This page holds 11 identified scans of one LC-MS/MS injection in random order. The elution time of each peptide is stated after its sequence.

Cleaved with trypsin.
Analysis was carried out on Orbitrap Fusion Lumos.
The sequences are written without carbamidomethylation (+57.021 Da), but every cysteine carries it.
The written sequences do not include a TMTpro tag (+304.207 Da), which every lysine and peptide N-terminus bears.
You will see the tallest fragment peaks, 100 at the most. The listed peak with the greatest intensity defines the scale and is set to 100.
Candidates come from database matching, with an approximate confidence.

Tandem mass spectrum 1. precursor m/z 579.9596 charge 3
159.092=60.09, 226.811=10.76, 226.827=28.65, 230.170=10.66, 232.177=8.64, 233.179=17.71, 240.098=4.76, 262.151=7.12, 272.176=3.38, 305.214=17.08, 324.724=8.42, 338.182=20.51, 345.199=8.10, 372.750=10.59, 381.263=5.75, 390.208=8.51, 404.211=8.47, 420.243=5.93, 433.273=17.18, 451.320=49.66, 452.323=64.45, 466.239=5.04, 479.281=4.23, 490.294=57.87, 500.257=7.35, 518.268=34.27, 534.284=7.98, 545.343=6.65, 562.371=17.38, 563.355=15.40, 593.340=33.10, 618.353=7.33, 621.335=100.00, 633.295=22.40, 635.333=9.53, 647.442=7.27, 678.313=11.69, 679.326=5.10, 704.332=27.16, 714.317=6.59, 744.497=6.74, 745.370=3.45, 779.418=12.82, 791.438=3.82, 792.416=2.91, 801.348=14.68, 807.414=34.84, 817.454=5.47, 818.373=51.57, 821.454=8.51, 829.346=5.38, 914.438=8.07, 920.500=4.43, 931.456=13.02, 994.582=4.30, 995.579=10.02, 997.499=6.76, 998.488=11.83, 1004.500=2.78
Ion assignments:
262.151 y2 +SR
390.208 y3 +Q
518.268 y4 +Q
633.295 y5 +D
704.332 y6 +A
818.373 y7 +N
931.456 y8 +L
433.273 b1 +Q
490.294 b2 +G
621.335 b3 +M
807.414 b4 +W
920.500 b5 +L
500.257 y4-18
801.348 y7-17
914.438 y8-17
593.340 a3
779.418 a4
159.092 immonium W
305.214 intact tag
Interpretation: QGMWLNADQQSR
How sure: 99%
Another precursor seems to contribute: AQNAQVAAGQLGGTPPVK, 4+, precursor 579.59. Ions: y1 451.320, b3 618.353, y3 647.442, y4 744.497, b5 817.454
Retention time: 57.2 min

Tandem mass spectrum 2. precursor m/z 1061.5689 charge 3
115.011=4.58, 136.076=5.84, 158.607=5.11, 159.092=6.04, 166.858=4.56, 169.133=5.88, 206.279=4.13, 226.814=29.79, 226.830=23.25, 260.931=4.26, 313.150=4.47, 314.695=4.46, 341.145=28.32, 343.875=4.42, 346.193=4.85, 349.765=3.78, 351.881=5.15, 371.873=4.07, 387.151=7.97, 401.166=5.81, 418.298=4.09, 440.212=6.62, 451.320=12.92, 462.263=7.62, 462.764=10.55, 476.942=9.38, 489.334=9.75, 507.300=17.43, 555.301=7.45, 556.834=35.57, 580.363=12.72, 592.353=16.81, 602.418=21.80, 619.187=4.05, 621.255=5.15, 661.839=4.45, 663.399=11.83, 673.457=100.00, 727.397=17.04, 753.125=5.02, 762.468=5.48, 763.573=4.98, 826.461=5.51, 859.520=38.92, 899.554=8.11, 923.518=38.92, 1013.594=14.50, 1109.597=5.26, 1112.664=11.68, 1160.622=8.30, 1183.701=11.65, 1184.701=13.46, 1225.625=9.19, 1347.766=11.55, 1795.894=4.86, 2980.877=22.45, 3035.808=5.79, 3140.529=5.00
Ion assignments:
451.320 y1 +K
580.363 y2 +E
727.397 y3 +M(+15.99)
826.461 y4 +V
923.518 y5 +P
462.263 y5^2
1109.597 y6 +W
555.301 y6^2
418.298 b1 +L
489.334 b2 +A
602.418 b3 +I
673.457 b4 +A
899.554 b6 +PE
1013.594 b7 +N
1112.664 b8 +V
1183.701 b9 +A
663.399 y3-64
762.468 y4-64
859.520 y5-64
1160.622 y7-64
341.145 internal-PEN
387.151 internal-VGDD
401.166 internal-GDDL
440.212 internal-PENV
136.076 immonium Y
159.092 immonium W
1184.701 b9+i
Interpretation: LAIAPENVAYVGDDLIDWPVM(+15.99)EK
How sure: 99%
Retention time: 91.1 min

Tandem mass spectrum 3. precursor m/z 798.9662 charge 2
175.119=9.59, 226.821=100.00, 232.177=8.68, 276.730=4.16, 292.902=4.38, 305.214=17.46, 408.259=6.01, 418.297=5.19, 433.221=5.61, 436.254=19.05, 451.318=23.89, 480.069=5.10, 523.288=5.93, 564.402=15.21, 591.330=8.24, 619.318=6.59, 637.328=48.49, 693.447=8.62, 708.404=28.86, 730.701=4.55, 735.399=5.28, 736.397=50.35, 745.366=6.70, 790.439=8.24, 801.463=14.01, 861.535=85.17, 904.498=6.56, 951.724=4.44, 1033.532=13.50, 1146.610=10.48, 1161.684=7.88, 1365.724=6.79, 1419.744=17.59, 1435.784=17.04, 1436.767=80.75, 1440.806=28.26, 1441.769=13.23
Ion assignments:
451.318 y1 +K
564.402 y2 +L
693.447 y3 +E
861.535 y5 +PA
1161.684 y8 +SNV
436.254 b1 +M
523.288 b2 +S
637.328 b3 +N
736.397 b4 +V
904.498 b6 +PA
1033.532 b7 +E
1146.610 b8 +L
619.318 b3-18
408.259 a1
708.404 a4
305.214 intact tag
Interpretation: MSNVPAELK
How sure: 99%
Retention time: 62.5 min

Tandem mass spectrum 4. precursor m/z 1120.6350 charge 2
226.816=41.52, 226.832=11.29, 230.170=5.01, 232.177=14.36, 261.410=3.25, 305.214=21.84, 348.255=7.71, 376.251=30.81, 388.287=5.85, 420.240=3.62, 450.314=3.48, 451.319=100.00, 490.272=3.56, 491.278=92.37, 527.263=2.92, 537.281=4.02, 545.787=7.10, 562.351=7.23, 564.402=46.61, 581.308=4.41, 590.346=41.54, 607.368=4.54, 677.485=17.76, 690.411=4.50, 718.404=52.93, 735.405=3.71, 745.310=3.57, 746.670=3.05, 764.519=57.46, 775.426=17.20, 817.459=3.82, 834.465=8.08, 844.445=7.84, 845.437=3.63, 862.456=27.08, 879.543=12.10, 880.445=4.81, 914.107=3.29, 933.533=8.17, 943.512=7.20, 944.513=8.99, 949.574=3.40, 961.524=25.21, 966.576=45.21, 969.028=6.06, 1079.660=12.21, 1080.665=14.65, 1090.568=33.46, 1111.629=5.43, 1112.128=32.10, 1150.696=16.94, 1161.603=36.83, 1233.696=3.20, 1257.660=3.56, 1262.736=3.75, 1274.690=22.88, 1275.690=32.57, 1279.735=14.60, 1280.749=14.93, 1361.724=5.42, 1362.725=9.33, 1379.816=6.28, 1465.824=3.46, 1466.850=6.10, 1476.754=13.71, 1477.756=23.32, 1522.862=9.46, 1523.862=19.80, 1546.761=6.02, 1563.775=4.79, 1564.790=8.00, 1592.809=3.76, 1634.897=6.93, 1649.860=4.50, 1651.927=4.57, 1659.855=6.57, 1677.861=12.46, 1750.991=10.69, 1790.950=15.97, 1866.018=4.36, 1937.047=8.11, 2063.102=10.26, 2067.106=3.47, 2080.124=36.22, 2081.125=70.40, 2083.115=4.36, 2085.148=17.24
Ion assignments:
451.319 y1 +K
564.402 y2 +L
677.485 y3 +L
764.519 y4 +S
879.543 y5 +D
966.576 y6 +S
1079.660 y7 +I
1150.696 y8 +A
1279.735 y9 +E
1522.862 y12 +GSV
376.251 b1 +A
491.278 b2 +D
590.346 b3 +V
718.404 b4 +Q
775.426 b5 +G
862.456 b6 +S
961.524 b7 +V
1090.568 b8 +E
1161.603 b9 +A
1274.690 b10 +I
1361.724 b11 +S
1476.754 b12 +D
1563.775 b13 +S
844.445 b6-18
845.437 b6-17
943.512 b7-18
1257.660 b10-17
1546.761 b13-17
348.255 a1
562.351 a3
690.411 a4
834.465 a6
933.533 a7
1111.629 parent-18^2
1112.128 parent-17^2
305.214 intact tag
1080.665 y7+i
1275.690 b10+i
1280.749 y9+i
1477.756 b12+i
1564.790 b13+i
Interpretation: ADVQGSVEAISDSLLK
How sure: 99%
Retention time: 85.7 min

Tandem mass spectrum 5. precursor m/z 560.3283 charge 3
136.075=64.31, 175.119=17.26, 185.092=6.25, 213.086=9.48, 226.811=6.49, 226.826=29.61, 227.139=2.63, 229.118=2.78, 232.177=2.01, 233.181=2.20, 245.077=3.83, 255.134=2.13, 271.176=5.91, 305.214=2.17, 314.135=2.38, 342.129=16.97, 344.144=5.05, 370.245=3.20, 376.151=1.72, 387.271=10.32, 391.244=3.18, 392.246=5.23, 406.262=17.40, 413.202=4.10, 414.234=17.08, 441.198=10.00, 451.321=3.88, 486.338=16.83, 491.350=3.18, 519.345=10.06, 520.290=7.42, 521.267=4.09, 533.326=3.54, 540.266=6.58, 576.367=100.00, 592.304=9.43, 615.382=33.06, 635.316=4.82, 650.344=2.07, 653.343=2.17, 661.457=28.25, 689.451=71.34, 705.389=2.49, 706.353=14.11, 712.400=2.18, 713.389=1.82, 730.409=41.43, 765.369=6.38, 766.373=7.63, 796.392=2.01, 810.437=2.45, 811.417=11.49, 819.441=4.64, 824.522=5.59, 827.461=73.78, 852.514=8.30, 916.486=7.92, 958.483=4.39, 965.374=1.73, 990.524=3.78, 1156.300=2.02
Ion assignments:
175.119 y1 +R
387.271 y3 +VL
486.338 y4 +V
615.382 y5 +E
730.409 y6 +D
827.461 y7 +P
414.234 y7^2
990.524 y8 +Y
406.262 b1 +T
519.345 b2 +L
576.367 b3 +G
689.451 b4 +L
852.514 b5 +Y
271.176 y2-17
370.245 y3-17
712.400 y6-18
713.389 y6-17
810.437 y7-17
491.350 a2
661.457 a4
824.522 a5
185.092 internal-PD-28
213.086 internal-PD
229.118 internal-EV
245.077 internal-DE
342.129 internal-PDE
344.144 internal-DEV
376.151 internal-YPD
441.198 internal-PDEV
540.266 internal-PDEVV
136.075 immonium Y
305.214 intact tag
Interpretation: TLGLYPDEVVLR
How sure: 99%
Another precursor seems to contribute: SMQDPIADMLTR, 3+, precursor 561.29. Ions: y4 520.290, y5 635.316, y6 706.353, b4 766.373, y7 819.441, y8 916.486
Retention time: 80.3 min

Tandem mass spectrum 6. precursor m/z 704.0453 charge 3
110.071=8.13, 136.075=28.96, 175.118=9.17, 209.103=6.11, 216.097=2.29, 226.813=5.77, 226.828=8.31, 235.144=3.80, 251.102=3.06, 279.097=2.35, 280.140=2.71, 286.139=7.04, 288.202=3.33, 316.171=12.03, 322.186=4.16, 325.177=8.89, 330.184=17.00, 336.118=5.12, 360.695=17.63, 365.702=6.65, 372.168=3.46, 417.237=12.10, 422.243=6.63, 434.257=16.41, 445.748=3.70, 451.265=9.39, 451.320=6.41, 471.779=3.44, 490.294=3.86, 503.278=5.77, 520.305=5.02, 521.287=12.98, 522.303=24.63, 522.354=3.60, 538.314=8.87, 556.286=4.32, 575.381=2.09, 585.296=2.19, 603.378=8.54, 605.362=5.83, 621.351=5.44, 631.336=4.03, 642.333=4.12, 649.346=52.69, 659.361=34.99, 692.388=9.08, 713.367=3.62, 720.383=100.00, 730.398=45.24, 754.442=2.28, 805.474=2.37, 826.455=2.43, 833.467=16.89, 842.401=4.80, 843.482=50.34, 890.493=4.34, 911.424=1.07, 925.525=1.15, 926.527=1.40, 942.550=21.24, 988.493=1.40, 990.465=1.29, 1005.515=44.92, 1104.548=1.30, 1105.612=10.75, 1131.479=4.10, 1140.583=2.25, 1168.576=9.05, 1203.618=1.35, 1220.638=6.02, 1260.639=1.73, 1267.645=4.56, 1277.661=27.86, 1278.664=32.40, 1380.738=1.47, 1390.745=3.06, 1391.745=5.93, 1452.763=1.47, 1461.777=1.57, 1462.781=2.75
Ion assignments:
175.118 y1 +R
288.202 y2 +L
451.265 y3 +Y
522.303 y4 +A
659.361 y5 +H
330.184 y5^2
730.398 y6 +A
365.702 y6^2
843.482 y7 +L
422.243 y7^2
942.550 y8 +V
471.779 y8^2
1105.612 y9 +Y
1220.638 y10 +D
1277.661 y11 +G
1390.745 y12 +I
1461.777 y13 +A
434.257 b1 +E
521.287 b2 +S
649.346 b3 +Q
720.383 b4 +A
833.467 b5 +I
890.493 b6 +G
1005.515 b7 +D
1168.576 b8 +Y
1267.645 b9 +V
1380.738 b10 +L
642.333 y5-17
713.367 y6-17
826.455 y7-17
925.525 y8-17
1203.618 y10-17
1260.639 y11-17
503.278 b2-18
631.336 b3-18
988.493 b7-17
621.351 a3
692.388 a4
805.474 a5
1140.583 a8
209.103 internal-AH
216.097 internal-SQ
251.102 internal-DY-28
279.097 internal-DY
280.140 internal-AHA
286.139 internal-IGD
322.186 internal-LAH
336.118 internal-GDY
372.168 internal-HAY
110.071 immonium H
136.075 immonium Y
1278.664 y11+i
1462.781 y13+i
Interpretation: ESQAIGDYVLAHAYLR
How sure: 99%
Retention time: 78.6 min

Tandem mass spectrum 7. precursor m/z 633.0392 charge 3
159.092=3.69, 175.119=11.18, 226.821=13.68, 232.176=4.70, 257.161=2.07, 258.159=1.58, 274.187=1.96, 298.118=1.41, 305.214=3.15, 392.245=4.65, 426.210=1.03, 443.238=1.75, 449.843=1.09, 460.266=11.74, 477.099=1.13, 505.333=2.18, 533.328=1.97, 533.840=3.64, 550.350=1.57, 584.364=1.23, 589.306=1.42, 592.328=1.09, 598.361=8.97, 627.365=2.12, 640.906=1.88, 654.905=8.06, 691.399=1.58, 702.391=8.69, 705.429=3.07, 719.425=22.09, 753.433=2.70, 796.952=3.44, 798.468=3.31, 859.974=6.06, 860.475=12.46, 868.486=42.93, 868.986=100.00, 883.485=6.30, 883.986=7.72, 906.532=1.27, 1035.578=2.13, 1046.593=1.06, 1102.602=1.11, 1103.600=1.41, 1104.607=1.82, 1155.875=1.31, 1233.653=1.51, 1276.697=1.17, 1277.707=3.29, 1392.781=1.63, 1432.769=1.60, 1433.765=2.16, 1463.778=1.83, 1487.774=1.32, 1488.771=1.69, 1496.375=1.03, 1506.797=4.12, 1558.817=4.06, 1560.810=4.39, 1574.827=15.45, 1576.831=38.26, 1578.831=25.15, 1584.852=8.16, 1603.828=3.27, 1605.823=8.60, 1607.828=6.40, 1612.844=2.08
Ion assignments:
175.119 y1 +R
274.187 y2 +V
460.266 y3 +W
589.306 y4 +E
702.391 y5 +L
1392.781 y8 +EKE
753.433 y9^2 +I
392.245 b1 +S
505.333 b2 +I
533.840 b4^2 +EK
598.361 b5^2 +E
654.905 b6^2 +L
719.425 b7^2 +E
257.161 y2-17
443.238 y3-17
627.365 parent-17^3
159.092 immonium W
305.214 intact tag
Interpretation: SIEKELEWVR
How sure: 99%
Retention time: 73.0 min

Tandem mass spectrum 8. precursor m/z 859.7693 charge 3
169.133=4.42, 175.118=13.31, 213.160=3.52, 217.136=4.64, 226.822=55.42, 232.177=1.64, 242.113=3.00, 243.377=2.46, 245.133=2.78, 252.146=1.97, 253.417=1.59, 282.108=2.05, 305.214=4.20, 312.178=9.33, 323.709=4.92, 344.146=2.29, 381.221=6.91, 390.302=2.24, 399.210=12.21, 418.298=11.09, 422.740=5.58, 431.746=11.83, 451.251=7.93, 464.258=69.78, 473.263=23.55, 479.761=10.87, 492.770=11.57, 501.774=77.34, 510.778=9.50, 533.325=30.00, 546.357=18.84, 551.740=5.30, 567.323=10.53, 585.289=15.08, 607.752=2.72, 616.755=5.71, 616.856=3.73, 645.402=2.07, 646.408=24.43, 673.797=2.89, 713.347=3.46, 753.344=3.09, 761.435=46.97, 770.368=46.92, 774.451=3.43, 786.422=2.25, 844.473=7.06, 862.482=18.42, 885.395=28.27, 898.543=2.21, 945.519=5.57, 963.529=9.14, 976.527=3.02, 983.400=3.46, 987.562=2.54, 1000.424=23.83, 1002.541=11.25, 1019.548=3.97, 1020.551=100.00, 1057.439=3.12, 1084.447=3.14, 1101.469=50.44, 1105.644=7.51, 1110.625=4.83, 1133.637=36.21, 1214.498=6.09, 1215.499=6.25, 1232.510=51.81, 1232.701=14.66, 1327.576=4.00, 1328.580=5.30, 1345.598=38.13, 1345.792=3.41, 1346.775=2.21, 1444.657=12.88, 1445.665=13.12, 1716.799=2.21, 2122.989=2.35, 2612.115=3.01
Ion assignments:
175.118 y1 +R
312.178 y2 +H
399.210 y3 +S
585.289 y4 +W
713.347 y5 +Q
770.368 y6 +G
885.395 y7 +D
1000.424 y8 +D
1101.469 y9 +T
1232.510 y10 +M
616.755 y10^2
1345.598 y11 +L
1444.657 y12 +V
418.298 b1 +L
533.325 b2 +D
646.408 b3 +I
761.435 b4 +D
862.482 b5 +T
963.529 b6 +T
1020.551 b7 +G
1133.637 b8 +L
1232.701 b9 +V
1345.792 b10 +L
753.344 y6-17
983.400 y8-17
1084.447 y9-17
1214.498 y10-18
607.752 y10-18^2
1327.576 y11-18
844.473 b5-18
945.519 b6-18
1002.541 b7-18
390.302 a1
1105.644 a8
213.160 internal-LV
217.136 internal-LM-28
245.133 internal-LM
344.146 internal-DID
305.214 intact tag
1215.499 y10-18+i
1328.580 y11-18+i
1445.665 y12+i
Interpretation: LDIDTTGLVLMTDDGQWSHR
How sure: 99%
Another precursor seems to contribute: AGIPMVNPVDDDGMFTMEVPDYAGKR, 4+, precursor 859.18. Ions: b3 546.357, b5 774.451, y5 898.543, b7 987.562, y7 1110.625
Retention time: 85.7 min

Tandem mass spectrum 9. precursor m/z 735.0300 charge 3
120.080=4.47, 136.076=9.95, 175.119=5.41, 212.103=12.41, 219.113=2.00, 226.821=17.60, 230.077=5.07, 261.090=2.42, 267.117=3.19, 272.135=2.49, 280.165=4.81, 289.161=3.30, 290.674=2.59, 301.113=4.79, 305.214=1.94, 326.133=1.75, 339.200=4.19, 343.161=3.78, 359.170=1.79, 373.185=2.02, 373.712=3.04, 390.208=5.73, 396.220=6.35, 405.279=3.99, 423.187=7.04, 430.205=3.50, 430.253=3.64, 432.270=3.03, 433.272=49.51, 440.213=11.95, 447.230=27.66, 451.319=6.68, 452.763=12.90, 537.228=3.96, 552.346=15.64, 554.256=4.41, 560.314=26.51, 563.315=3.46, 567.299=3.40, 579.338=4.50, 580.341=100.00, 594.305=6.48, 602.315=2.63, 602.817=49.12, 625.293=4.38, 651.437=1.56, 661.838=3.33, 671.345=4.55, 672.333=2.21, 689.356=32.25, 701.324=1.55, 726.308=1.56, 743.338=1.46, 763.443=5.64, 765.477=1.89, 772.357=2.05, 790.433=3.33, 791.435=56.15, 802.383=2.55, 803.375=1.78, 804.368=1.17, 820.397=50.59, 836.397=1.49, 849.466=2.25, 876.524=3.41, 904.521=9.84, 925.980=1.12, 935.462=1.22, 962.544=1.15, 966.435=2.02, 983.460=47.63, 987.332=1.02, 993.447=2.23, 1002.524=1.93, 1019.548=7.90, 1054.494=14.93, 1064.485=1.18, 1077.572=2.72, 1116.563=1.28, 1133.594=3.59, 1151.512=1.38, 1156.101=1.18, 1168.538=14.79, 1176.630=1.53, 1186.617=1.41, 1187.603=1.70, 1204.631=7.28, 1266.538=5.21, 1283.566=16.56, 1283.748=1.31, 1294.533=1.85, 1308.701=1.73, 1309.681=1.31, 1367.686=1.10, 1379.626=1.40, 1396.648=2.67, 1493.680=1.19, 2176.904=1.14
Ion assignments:
175.119 y1 +R
289.161 y2 +N
390.208 y3 +T
447.230 y4 +G
560.314 y5 +L
689.356 y6 +E
836.397 y7 +M(+15.99)
433.272 b1 +Q
580.341 b2 +F
791.435 b4 +PN
904.521 b5 +I
1019.548 b6 +D
1133.594 b7 +N
1204.631 b8 +A
1367.686 b9 +Y
272.135 y2-17
373.185 y3-17
430.205 y4-17
671.345 y6-18
672.333 y6-17
935.462 y8-64
803.375 y14-18^2
563.315 b2-17
1002.524 b6-17
1116.563 b7-17
1186.617 b8-18
1187.603 b8-17
405.279 a1
552.346 a2
763.443 a4
876.524 a5
1176.630 a8
212.103 internal-PN
230.077 internal-DN
301.113 internal-DNA
343.161 internal-NID
359.170 internal-FPN
440.213 internal-PNID
554.256 internal-PNIDN
625.293 internal-PNIDNA
120.080 immonium F
136.076 immonium Y
305.214 intact tag
Interpretation: QFPNIDNAYM(+15.99)ELGTNR
How sure: 99%
Retention time: 78.2 min

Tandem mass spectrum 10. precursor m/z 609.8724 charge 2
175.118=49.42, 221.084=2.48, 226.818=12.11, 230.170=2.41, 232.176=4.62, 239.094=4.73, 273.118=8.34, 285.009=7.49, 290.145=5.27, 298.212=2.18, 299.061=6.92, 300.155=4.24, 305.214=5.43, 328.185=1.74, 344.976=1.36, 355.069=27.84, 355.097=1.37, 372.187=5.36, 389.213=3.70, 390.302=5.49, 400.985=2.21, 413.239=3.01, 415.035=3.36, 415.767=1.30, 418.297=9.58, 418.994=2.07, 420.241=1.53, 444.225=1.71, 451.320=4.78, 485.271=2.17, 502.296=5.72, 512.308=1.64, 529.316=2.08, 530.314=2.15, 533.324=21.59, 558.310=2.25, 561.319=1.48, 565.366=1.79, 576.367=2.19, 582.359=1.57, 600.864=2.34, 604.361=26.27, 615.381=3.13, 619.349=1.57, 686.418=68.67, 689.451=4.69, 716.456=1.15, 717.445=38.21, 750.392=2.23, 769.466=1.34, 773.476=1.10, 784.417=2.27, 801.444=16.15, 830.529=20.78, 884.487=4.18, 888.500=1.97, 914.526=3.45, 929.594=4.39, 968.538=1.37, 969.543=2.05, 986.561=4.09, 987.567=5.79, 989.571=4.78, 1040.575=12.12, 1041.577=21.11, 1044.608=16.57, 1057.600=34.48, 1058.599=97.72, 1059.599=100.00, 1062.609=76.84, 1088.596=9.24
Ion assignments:
175.118 y1 +R
290.145 y2 +D
389.213 y3 +V
502.296 y4 +L
615.381 y5 +I
686.418 y6 +A
801.444 y7 +D
418.297 b1 +I
533.324 b2 +D
604.361 b3 +A
717.445 b4 +I
830.529 b5 +L
929.594 b6 +V
273.118 y2-17
372.187 y3-17
485.271 y4-17
784.417 y7-17
390.302 a1
576.367 a3
689.451 a4
600.864 parent-18^2
298.212 internal-AIL
300.155 internal-DAI
328.185 internal-LVD
413.239 internal-DAIL
305.214 intact tag
Interpretation: IDAILVDR
How sure: 99%
Retention time: 73.2 min

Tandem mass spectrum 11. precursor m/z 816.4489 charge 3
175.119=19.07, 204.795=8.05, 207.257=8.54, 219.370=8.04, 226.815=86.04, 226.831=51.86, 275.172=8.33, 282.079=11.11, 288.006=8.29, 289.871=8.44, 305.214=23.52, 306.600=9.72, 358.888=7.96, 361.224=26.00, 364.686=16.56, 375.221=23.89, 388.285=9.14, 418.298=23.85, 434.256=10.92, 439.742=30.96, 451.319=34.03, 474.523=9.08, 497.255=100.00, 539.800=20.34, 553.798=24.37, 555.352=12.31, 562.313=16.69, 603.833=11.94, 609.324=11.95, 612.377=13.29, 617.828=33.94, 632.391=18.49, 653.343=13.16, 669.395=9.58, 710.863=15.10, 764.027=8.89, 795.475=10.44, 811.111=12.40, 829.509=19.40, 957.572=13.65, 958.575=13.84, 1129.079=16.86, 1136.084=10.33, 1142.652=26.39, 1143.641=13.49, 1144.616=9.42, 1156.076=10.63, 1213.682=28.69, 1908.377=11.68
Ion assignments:
175.119 y1 +R
829.509 y7
957.572 y8 +Q
1142.652 y10 +NA
1213.682 y11 +A
418.298 b1 +L
555.352 b2 +H
612.377 b3 +G
375.221 b4^2 +H
439.742 b5^2 +E
497.255 b6^2 +D
553.798 b7^2 +L
617.828 b8^2 +Q
653.343 b9^2 +A
305.214 intact tag
958.575 y8+i
Interpretation: LHGHEDLQANAQTVLEVLR
How sure: 99%
Retention time: 75.3 min